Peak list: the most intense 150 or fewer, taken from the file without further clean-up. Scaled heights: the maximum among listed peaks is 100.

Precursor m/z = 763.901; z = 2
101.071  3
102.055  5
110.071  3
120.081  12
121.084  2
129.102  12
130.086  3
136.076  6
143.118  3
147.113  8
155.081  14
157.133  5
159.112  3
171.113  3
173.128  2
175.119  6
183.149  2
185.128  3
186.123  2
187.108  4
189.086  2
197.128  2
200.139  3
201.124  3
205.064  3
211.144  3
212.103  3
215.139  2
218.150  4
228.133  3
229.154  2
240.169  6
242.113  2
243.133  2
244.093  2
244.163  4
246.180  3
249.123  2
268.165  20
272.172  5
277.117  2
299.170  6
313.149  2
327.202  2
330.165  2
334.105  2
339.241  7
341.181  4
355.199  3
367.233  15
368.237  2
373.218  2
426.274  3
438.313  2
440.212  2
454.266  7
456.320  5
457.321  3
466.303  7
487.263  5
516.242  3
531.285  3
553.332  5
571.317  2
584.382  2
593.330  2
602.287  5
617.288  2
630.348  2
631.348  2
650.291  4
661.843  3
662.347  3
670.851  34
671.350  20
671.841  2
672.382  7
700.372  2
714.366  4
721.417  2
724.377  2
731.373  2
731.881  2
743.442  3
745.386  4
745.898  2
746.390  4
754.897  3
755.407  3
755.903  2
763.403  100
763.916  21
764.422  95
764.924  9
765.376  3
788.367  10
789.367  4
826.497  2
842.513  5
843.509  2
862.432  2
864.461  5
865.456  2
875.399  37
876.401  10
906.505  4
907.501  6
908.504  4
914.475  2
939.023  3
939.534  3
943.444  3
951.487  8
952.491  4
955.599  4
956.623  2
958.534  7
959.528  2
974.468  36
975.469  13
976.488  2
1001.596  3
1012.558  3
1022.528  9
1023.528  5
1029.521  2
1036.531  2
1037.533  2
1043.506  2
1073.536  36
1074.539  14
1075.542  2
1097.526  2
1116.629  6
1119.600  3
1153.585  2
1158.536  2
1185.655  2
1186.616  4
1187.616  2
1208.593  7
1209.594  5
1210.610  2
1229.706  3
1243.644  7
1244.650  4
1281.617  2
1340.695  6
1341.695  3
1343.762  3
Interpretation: VSPGIVVSWDNTPR, 99%
Elemental formula: C68H107N19O21
Bonds covered: 13 of 13
Protein match: Glycosyl transferase (EAJ06_09245, A0A4Q5HEX6)
Location: 278-291
Species: Bacteroides intestinalis
Observed mass: 1525.787 Da
Assigned peaks: internal-GI-CO at 143.118, internal-PG at 155.081, a2 at 159.112, internal-GI at 171.113, y1 at 175.119, b2 at 187.108, internal-SPG at 242.113, internal-PGI at 268.165, y2 at 272.172, internal-NTP at 313.149, b4 at 341.181, internal-SPGI at 355.199, internal-PGIV at 367.233, internal-PGIV isotope at 368.237, y3 at 373.218, b5 at 454.266, internal-PGIVV at 466.303, y4 at 487.263, b6 at 553.332, y5 at 602.287, y12-H2O++ at 661.843, y12-H2O++ isotope at 662.347, y12++ at 670.851, y12++ isotope at 671.350, y13++ at 714.366, b8-H2O at 721.417, parent-H2O++ at 754.897, y6 at 788.367, y6 isotope at 789.367, y7 at 875.399, y7 isotope at 876.401, b9-H2O at 907.501, b9-H2O isotope at 908.504, y8 at 974.468, y8 isotope at 975.469, b10-H2O at 1022.528, b10-H2O isotope at 1023.528, y9 at 1073.536, y9 isotope at 1074.539, y9 2nd isotope at 1075.542, y10 at 1186.616, y10 isotope at 1187.616, y11 at 1243.644, y11 isotope at 1244.650, y12 at 1340.695, y12 isotope at 1341.695
Another precursor seems to contribute: AINLDTIQKLAEAK (2+), giving y1 at 147.113, b2 at 185.128, y2 at 218.150, b3 at 299.170, y9 at 1001.596, y10 at 1116.629, y11 at 1229.706

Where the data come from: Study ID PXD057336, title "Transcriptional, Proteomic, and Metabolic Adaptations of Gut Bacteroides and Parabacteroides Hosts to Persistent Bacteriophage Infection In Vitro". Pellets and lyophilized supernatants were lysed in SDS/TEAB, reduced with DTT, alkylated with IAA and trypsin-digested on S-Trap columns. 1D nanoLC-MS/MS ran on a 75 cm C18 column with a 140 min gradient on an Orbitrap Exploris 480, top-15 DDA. The peptides come from proteins digested with trypsin. Fragmentation: HCD; instrument: Orbitrap Exploris 480.